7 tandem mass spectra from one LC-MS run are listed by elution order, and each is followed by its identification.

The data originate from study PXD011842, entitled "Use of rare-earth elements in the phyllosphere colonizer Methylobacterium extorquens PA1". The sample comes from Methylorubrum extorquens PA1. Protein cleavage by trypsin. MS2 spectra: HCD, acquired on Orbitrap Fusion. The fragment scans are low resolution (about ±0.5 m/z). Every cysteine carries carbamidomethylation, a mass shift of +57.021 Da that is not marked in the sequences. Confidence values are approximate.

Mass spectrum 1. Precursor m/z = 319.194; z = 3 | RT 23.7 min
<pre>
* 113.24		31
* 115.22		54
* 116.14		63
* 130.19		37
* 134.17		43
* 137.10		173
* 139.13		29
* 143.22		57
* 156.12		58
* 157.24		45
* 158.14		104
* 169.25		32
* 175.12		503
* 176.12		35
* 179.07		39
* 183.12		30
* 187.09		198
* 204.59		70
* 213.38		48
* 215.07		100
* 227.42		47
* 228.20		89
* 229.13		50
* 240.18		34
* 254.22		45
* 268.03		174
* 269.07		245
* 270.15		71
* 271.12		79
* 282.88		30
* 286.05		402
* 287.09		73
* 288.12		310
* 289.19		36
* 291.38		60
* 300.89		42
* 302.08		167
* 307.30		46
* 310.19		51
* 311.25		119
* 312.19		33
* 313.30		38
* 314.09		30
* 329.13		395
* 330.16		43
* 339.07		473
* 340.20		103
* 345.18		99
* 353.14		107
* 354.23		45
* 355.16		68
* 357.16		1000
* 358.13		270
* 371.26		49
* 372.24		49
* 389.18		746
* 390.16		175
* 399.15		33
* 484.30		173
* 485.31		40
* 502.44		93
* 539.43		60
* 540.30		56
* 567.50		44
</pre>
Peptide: ERAPLTLR, probability 99%
Elemental formula: C41H74N14O12 | Backbone bonds with an ion: 5 of 7
Fragment ions:
y1 175.12
y2 288.12
y3 389.18
b2 286.05
b3 357.16
y1-NH3 158.14
y4-H2O 484.30
b2-H2O 268.03
b2-NH3 269.07
a3 329.13
b3 isotope 358.13
y3 isotope 390.16

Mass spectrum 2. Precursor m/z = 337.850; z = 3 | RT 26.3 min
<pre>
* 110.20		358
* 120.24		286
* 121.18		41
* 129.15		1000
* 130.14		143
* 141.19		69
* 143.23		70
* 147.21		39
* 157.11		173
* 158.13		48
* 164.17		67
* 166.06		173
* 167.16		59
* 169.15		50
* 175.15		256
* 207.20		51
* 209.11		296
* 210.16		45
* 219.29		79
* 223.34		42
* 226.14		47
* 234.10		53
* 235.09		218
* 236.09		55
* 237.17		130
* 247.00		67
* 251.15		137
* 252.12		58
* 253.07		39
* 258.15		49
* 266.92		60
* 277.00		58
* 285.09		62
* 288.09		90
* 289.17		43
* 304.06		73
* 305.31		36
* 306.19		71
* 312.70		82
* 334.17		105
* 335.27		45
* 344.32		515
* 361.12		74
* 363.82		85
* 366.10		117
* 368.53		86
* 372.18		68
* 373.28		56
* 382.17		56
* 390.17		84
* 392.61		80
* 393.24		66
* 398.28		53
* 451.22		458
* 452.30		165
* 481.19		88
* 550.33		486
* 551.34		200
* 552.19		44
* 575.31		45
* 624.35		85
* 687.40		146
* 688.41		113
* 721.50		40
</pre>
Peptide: GVAPHVFER, probability 99%
Elemental formula: C46H70N14O12 | Backbone bonds with an ion: 5 of 8
Fragment ions:
y1 175.15
y3 451.22
y4 550.33
y5 687.40
y5++ 344.32
b2 157.11
a2 129.15
imm(H) 110.20
imm(F) 120.24
y3 isotope 452.30
y4 isotope 551.34

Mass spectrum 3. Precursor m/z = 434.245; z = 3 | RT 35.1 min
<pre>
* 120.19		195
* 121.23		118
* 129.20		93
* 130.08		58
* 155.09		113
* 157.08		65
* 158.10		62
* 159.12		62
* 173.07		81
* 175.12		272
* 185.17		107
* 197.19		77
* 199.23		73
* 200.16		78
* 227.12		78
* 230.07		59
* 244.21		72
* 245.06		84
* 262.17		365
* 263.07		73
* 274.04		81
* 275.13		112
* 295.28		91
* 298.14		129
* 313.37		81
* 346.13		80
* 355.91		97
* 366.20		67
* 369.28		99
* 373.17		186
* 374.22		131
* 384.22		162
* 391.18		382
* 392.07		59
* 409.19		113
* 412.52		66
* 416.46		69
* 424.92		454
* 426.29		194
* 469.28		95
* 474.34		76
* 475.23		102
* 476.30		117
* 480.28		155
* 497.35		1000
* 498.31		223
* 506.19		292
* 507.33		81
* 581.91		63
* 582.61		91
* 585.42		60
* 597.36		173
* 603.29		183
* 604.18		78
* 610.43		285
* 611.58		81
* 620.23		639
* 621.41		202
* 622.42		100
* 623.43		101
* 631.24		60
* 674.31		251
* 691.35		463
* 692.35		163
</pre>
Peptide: KALLAIANDESR, probability 99%
Elemental formula: C55H97N17O19 | Backbone bonds with an ion: 9 of 11 | Source protein: Small ribosomal subunit protein uS14 (rpsN, A9W4S7) | Residues: 25-36 | Organism: Methylorubrum extorquens
Fragment ions:
y1 175.12
y2 262.17
y3 391.18
y4 506.19
y5 620.23
y6 691.35
y6++ 346.13
b2 200.16
b4 426.29
b5 497.35
b6 610.43
y2-H2O 244.21
y3-H2O 373.17
y6-NH3 674.31
b5-NH3 480.28
y3 isotope 392.07
b5 isotope 498.31
y4 isotope 507.33
b6 isotope 611.58
y5 isotope 621.41
y6 isotope 692.35

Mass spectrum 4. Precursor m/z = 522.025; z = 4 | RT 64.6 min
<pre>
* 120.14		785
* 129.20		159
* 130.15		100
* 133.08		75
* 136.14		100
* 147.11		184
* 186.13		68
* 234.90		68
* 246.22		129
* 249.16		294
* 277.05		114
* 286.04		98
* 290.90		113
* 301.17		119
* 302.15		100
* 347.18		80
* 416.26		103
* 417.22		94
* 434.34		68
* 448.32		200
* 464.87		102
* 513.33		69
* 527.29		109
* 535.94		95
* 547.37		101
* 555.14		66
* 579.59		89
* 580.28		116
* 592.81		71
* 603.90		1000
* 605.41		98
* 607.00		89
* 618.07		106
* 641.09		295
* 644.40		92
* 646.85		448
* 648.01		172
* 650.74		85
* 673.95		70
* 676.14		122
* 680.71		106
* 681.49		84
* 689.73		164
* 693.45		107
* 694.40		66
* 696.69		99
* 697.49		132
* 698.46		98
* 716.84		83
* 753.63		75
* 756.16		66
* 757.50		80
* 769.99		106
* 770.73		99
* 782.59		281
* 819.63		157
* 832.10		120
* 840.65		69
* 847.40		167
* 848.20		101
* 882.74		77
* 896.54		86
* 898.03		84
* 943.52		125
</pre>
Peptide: FEFRLPYRPATCVAMVK, probability 99%
Elemental formula: C96H149N25O23S2 | Backbone bonds with an ion: 9 of 16
Fragment ions:
y1 147.11
y2 246.22
y4 448.32
y5 547.37
y13++ 753.63
y16+++ 646.85
b2 277.05
b4 580.28
b4++ 290.90
b5 693.45
b5++ 347.18
b9++ 603.90
b12++ 769.99
b13++ 819.63
a2 249.16
imm(F) 120.14
imm(Y) 136.14

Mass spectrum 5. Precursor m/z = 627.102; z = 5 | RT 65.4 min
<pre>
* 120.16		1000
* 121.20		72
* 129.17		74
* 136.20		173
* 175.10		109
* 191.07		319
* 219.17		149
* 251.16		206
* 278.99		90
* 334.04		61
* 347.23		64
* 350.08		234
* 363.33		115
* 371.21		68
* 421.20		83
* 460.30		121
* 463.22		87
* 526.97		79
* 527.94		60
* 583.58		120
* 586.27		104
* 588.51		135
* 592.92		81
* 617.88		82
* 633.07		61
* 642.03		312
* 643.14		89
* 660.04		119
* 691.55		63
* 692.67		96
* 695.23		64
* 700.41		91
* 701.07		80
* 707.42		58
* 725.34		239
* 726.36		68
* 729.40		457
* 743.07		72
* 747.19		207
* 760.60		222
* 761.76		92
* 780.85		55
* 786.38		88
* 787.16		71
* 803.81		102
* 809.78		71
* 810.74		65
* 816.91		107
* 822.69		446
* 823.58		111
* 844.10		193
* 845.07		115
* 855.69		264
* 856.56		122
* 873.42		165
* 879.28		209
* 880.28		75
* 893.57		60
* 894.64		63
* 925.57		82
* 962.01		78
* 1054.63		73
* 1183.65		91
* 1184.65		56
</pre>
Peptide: FADYAVGEKIDHVDGMTVEEAEHQIATR, probability 99%
Elemental formula: C135H207N37O47S | Backbone bonds with an ion: 15 of 27
Fragment ions:
y1 175.10
y3 347.23
y4 460.30
y6 725.34
y6++ 363.33
y8++ 463.22
y9 1054.63
y10 1183.65
y14++ 786.38
y15++ 844.10
y16++ 893.57
y17++ 962.01
y22+++ 822.69
y23+++ 855.69
y24+++ 879.28
b2 219.17
b14++ 780.85
y6-H2O 707.42
a2 191.07
y11++ or y17+++ 642.03
y8 or b17++ 925.57
imm(F) 120.16
imm(Y) 136.20
y6 isotope 726.36
y10 isotope 1184.65

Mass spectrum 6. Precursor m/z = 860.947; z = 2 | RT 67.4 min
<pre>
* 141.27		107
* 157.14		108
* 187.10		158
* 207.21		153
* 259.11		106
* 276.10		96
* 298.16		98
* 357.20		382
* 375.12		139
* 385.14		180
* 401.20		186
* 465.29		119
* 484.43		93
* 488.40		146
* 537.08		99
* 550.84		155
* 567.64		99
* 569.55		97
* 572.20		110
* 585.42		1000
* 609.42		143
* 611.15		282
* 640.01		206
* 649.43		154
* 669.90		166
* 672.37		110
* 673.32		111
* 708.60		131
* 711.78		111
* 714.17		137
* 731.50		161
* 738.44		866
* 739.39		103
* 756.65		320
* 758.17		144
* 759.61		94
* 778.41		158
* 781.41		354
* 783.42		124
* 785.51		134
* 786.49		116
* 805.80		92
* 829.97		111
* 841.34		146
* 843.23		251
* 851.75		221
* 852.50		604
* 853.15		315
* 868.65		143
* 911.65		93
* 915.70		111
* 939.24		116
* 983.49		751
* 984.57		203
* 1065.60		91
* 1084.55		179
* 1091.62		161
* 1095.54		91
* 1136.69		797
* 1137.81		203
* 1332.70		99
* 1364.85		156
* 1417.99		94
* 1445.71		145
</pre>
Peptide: RAEIDALVDEYGLTR, probability 99%
Elemental formula: C74H121N21O26 | Backbone bonds with an ion: 8 of 14 | Source protein: Sulfite reductase [NADPH] hemoprotein beta-component (cysI, A9W4X6) | Residues: 443-457 | Organism: Methylorubrum extorquens
Fragment ions:
y2 276.10
y5 609.42
y6 738.44
y9 1065.60
y10 1136.69
y12 1364.85
b3 357.20
b5 585.42
b8 868.65
b9 983.49
b12 1332.70
b13 1445.71
y1-H2O 157.14
y2-NH3 259.11
b10-NH3 1095.54
y6 isotope 739.39
b9 isotope 984.57
y10 isotope 1137.81

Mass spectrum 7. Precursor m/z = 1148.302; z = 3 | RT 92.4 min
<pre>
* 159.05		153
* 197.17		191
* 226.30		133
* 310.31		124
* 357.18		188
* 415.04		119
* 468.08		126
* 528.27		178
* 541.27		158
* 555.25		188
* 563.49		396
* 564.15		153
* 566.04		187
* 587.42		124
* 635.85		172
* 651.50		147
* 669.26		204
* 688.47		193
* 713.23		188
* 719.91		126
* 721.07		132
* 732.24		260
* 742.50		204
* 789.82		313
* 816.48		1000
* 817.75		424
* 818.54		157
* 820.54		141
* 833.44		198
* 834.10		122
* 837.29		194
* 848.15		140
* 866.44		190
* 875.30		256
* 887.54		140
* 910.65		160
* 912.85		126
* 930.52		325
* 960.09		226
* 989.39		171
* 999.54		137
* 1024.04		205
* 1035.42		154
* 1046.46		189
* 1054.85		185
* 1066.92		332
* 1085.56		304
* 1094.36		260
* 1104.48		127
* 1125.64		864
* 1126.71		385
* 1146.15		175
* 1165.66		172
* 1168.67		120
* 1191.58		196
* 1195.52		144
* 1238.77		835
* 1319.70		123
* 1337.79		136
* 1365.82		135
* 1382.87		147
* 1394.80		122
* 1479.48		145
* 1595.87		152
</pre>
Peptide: VLGSVNKVIIDQNGGVAGANAAGVLPVLPLMENGR, probability 90%
Elemental formula: C150H256N44O46S | Backbone bonds with an ion: 8 of 34
Fragment ions:
y7 816.48
y10 1125.64
y10++ 563.49
y11 1238.77
y12 1337.79
y13 1394.80
b4 357.18
b9 910.65
b17++ 833.44
b24-H2O++ 1094.36
y10 isotope 1126.71